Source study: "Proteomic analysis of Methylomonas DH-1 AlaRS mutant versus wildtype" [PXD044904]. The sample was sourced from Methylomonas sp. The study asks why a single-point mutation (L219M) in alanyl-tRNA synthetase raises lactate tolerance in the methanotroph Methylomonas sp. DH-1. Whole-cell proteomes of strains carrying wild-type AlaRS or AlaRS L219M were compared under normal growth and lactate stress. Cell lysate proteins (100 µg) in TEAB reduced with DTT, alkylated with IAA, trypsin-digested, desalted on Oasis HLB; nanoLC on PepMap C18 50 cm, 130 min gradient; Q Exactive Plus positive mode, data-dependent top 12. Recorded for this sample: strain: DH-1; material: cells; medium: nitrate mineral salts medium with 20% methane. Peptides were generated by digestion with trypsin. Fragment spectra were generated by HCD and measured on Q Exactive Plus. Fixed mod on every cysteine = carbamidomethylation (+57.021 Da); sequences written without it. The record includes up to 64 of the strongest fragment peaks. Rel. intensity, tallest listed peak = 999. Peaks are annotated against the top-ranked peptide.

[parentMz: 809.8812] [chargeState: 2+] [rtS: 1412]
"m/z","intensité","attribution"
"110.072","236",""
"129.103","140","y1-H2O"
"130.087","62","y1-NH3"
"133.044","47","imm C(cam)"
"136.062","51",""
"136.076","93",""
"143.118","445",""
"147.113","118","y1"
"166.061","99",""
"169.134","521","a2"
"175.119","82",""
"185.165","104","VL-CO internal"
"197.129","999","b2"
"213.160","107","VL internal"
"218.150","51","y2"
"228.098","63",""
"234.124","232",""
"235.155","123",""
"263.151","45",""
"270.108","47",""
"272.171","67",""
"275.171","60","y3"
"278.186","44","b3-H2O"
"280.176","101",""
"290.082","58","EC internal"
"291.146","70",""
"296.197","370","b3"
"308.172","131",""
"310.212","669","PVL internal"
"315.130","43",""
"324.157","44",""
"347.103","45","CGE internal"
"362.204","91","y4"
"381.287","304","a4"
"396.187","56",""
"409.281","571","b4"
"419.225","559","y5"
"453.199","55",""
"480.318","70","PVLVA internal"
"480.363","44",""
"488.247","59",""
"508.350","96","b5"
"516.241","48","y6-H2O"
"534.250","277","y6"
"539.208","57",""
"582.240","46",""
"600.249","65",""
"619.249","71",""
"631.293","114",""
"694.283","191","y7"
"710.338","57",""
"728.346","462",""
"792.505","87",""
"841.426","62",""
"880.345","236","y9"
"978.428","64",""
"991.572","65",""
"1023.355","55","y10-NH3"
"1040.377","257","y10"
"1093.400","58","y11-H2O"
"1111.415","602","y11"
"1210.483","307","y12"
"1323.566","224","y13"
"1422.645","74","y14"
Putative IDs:
* VPVLVACGECN(+0.98)GSGAK - confident
Precursor mass error: -0.8 ppm | Share of listed intensity explained: 69% | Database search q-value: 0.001 | Observed mass: 1617.748 Da